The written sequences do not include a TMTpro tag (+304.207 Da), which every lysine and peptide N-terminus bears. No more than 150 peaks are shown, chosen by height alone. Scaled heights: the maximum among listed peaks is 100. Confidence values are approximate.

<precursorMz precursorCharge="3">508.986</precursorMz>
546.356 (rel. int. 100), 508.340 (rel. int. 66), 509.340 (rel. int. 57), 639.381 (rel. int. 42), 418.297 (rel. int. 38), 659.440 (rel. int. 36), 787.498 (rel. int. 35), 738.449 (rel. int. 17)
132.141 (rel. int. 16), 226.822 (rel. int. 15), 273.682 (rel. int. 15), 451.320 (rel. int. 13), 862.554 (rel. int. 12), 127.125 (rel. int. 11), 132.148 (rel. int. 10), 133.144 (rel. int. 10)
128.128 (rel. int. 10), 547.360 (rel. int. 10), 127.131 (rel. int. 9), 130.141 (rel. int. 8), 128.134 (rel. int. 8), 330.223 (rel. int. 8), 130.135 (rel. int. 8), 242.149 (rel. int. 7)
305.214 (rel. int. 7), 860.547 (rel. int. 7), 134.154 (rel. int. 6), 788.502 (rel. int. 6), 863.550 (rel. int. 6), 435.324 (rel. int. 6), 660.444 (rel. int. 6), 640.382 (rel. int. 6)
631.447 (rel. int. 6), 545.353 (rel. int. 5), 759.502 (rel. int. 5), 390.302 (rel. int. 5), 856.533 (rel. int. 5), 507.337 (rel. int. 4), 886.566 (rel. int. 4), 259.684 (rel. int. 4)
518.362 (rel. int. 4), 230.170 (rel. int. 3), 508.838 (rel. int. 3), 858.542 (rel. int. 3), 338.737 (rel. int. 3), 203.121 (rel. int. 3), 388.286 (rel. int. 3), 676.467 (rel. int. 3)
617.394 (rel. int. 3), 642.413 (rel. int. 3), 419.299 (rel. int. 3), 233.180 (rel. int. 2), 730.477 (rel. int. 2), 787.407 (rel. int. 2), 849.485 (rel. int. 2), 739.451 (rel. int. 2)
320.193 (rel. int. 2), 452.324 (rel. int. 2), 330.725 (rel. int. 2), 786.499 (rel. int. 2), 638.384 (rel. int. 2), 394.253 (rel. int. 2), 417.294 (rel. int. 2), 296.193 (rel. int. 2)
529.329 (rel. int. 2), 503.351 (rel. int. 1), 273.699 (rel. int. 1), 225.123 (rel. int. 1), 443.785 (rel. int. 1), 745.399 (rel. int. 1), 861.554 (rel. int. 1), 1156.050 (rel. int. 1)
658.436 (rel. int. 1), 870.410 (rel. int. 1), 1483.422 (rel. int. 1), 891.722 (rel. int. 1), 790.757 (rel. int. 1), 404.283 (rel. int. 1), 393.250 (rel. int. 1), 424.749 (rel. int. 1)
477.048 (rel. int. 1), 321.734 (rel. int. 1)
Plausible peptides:
- LQLQVMGK (very high)
Modifications: only the fixed ones | Chemical formula: C56[13C]14H123N13[15N]4O17S | Calculated mass: 1523.9355 Da | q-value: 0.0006 | Source protein: PLD phosphodiesterase domain-containing protein (Bd3603, Q6MHE6) | Residues: 650-657 | Residues the ladder does not order: M6-G7
Fragment ions:
| m/z | ion |
|---|---|
| 127.13 | reporter ion |
| 127.13 | reporter ion |
| 128.13 | reporter ion |
| 128.13 | reporter ion |
| 130.14 | reporter ion |
| 130.14 | reporter ion |
| 132.14 | reporter ion |
| 132.15 | reporter ion |
| 133.14 | reporter ion |
| 134.15 | reporter ion |
| 242.15 | internal QL |
| 305.21 | cleaved tag |
| 320.19 | y3++ |
| 390.30 | a1 |
| 418.30 | b1 |
| 419.30 | b1 isotope |
| 451.32 | y1 |
| 452.32 | y1 isotope |
| 518.36 | a2 |
| 529.33 | b2-NH3 |
| 546.36 | b2 |
| 547.36 | b2 isotope |
| 631.45 | a3 |
| 639.38 | y3 |
| 640.38 | y3 isotope |
| 642.41 | b3-NH3 |
| 659.44 | b3 |
| 660.44 | b3 isotope |
| 738.45 | y4 |
| 739.45 | y4 isotope |
| 759.50 | a4 |
| 787.50 | b4 |
| 788.50 | b4 isotope |
| 849.49 | y5-NH3 |
| 886.57 | b5 |

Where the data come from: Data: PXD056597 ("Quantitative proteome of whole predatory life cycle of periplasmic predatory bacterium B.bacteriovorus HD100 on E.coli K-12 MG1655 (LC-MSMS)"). Biological source: Bdellovibrio bacteriovorus HD100. Experimental condition: strain: HD100 and K-12 MG1655; material: cell pellet; genotype: wild type; medium: Ca/HEPES buffer. Enzyme used for proteolysis: trypsin. These spectra were measured on Orbitrap Fusion Lumos.